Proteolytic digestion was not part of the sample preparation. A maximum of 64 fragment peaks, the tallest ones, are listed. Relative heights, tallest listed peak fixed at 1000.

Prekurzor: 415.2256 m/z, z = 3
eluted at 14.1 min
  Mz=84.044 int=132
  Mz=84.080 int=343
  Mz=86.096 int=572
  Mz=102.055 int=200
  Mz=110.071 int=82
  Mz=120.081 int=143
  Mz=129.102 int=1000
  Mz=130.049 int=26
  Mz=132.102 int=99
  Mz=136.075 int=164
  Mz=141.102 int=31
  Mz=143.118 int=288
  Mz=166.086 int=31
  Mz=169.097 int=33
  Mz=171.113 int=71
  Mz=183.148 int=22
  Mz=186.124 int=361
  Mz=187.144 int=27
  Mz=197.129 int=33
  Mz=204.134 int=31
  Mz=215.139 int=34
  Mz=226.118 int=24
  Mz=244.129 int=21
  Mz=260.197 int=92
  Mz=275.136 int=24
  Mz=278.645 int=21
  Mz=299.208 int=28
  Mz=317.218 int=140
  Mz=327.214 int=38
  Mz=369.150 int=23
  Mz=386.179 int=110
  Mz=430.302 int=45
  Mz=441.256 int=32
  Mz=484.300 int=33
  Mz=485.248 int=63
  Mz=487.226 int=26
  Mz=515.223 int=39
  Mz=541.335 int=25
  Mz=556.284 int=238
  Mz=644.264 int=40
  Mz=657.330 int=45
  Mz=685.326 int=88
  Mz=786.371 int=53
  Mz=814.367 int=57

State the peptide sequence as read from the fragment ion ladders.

The precursor, m/z 415.2256 with charge state 3+, has neutral mass 1242.655 Da.

y series (read from the C-terminus; start 19.018, water plus a proton):
y1 132.102: +113.084 = L/I
y2 260.197: +128.095 = K
y3 317.218: +57.021 = G
y4 430.302: +113.084 = L/I
How far from the last y ion to MH+? 813.36 = a gap, left open

b series, reading in from the N-terminus, initial value a proton (1.007):
b2 171.113: +170.106 = a gap that may be A + V, or G + L/I (this step gives no order)
b3 327.214: +156.101 = R
b4 441.256: +114.042 = N
b5 556.284: +115.028 = D
b6 685.326: +129.042 = E
b7 814.367: +129.041 = E

These steps get as far as <gap 170.106>RNDEELGKL, leaving the gaps open. Each L may be isoleucine.

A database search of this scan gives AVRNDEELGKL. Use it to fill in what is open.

Gap 170.106 -> AV (170.106)
Calculated mass 1242.657 Da; observed 1242.655 Da.

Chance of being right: 0.99
Marked peaks:
imm(L/I) 86.096
imm(K-NH3) 84.080
a2 143.118
b5 556.284
imm(E) 102.055
y3 317.218
imm(E-H2O) 84.044
internal RND 386.179
y1 132.102
y2 260.197
b6 685.326
b2 171.113
internal VRND 485.248
b7 814.367
a7 786.371
y4 430.302
a6 657.330
internal RNDE 515.223
b3 327.214
b4 441.256
y3-H2O 299.208
y5-H2O 541.335
b5++ 278.645